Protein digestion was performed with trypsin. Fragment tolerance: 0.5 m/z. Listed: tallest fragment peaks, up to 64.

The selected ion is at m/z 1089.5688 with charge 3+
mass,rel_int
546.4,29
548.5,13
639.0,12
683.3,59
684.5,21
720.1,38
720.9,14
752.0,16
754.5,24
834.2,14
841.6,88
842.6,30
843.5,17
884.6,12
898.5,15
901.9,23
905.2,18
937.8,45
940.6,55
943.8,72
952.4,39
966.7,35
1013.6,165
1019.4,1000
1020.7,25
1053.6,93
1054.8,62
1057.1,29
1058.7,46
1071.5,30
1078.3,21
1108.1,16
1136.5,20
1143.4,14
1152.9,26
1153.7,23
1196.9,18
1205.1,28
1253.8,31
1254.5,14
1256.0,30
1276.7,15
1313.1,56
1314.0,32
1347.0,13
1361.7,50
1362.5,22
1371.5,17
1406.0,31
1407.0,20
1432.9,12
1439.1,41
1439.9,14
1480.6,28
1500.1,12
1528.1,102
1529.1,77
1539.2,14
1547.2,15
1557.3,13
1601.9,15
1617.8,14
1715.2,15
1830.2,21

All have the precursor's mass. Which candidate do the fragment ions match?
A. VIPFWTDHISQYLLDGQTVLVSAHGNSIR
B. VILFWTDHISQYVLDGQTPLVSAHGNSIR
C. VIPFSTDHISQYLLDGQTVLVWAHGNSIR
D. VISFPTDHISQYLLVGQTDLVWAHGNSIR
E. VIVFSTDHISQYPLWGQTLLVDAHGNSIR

A (VIPFWTDHISQYLLDGQTVLVSAHGNSIR). Matched b and y ions stand at 20 for A, 14 for B, 12 for C, 11 for D and 9 for E.

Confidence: firm, 99%
What each peak is: 546.4 (y5), 683.3 (y6), 754.5 (y7), 841.6 (y8), 940.6 (y9), 1053.6 (y10), 1152.9 (y11), 1253.8 (y12), 720.1 (y14++), 1136.5 (y21++), 1313.1 (y24++), 1406.0 (y25++), 937.8 (y25+++), 1528.1 (y27++), 943.8 (b16++), 684.5 (y6 iso1), 842.6 (y8 iso1), 1054.8 (y10 iso1), 1153.7 (y11 iso1)